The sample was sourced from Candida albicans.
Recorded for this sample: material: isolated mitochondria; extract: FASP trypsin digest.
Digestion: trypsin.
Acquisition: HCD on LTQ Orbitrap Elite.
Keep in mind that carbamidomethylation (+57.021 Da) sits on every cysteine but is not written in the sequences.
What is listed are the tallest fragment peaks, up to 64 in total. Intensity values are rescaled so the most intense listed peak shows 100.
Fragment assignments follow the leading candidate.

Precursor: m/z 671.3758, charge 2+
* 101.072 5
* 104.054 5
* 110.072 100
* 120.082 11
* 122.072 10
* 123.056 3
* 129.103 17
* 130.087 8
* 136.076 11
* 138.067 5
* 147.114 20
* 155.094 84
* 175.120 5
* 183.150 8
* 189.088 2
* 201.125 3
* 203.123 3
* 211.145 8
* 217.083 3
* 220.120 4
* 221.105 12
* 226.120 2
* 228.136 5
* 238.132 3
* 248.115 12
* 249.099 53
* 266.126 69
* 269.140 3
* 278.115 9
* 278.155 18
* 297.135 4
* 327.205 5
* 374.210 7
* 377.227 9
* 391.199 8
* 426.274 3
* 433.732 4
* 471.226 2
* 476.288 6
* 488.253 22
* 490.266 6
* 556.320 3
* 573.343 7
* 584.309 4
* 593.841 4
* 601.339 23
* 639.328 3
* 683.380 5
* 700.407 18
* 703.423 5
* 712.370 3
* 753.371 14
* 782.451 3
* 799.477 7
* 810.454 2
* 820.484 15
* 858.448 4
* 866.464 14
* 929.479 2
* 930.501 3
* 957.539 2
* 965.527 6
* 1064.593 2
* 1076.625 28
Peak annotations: 147.11 y1 +K; 278.16 y2 +M; 377.23 y3 +V; 476.29 y4 +V; 703.42 y6 +NI; 1076.63 y9 +PIY; 266.13 b2 +HQ; 639.33 b5 +PIY; 753.37 b6 +N; 866.46 b7 +I; 433.73 b7 2+; 965.53 b8 +V; 1064.59 b9 +V; 129.10 y1-H2O; 130.09 y1-NH3; 248.12 b2-H2O; 249.10 b2-NH3; 238.13 a2; 183.15 PI-CO internal; 211.15 PI internal; 226.12 QP internal; 228.14 NI internal; 278.12 YN internal; 327.21 NIV internal; 374.21 PIY internal; 391.20 IYN internal; 426.27 NIVV internal; 488.25 PIYN internal; 490.27 YNIV internal; 601.34 PIYNI internal; 700.41 PIYNIV internal; 101.07 imm(Q); 104.05 imm(M); 110.07 imm(H); 136.08 imm(Y)
Potential peptides:
  HQPIYNIVVMK: 0.99
Elemental formula: C62H100N16O15S; Calculated monoisotopic mass: 1340.7275 Da; Explained intensity: 71%; Backbone bonds with an ion: 7 of 10; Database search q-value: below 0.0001; Protein: Mitochondrial 37S ribosomal protein MRPS16 (CAALFM_C701020CA, A0A1D8PQR2); Location: 60-70; Residues the ladder does not order: H1-Q2, P3-Y5